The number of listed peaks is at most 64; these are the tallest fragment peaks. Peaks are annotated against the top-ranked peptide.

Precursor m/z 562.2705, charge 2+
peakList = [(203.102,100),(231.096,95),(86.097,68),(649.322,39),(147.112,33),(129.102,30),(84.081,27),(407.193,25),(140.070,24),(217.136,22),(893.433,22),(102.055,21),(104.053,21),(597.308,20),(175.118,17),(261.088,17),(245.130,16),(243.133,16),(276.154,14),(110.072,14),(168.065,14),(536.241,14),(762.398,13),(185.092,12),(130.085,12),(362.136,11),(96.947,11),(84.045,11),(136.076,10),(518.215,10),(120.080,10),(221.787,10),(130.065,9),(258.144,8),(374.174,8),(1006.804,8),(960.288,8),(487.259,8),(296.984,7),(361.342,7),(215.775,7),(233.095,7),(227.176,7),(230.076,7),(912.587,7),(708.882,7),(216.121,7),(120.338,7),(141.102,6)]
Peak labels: Imm-E-H2O at 84.045, Imm-K-NH3 at 84.081, Imm-L/I at 86.097, Imm-E at 102.055, Imm-M at 104.053, y1-H2O at 129.102, y1-NH3 at 130.085, y1 at 147.112, a2 at 203.102, int. MI-CO at 217.136, int. IL at 227.176, b2 at 231.096, int. EM-CO at 233.095, int. LE at 243.133, int. MI at 245.130, y2-H2O at 258.144, int. EM at 261.088, y2 at 276.154, b3 at 362.136, int. EMI at 374.174, y3 at 407.193, int. EMIL at 487.259, y4 at 536.241, y5 at 649.322, y6 at 762.398, y7 at 893.433
Peptide matches:
  TEMILEMEK: 99%
Monoisotopic mass: 1122.5301 Da
Mass error: -3.2 ppm
Backbone bonds with an ion: 7 of 8
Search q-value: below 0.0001
From protein: Glutamine synthetase (glnA, A0A0K2G9R8)
Taxon: Nitrospira moscoviensis
Observed mass: 1122.526 Da
Order not shown by the fragments: T1-E2

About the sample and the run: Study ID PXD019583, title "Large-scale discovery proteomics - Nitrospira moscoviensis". The sample derives from Nitrospira moscoviensis. Conditions of this sample: run type: fraction series; strain: M-1; genome: NZ_CP011801.1; material: cells; medium: NOB mineral salts medium with nitrite; setting: membrane bioreactor, steady state; extract: soluble protein fraction, high pH reversed-phase fractionated; fraction: high pH fraction 8. Proteolytic enzyme: trypsin. MS used: Q Exactive.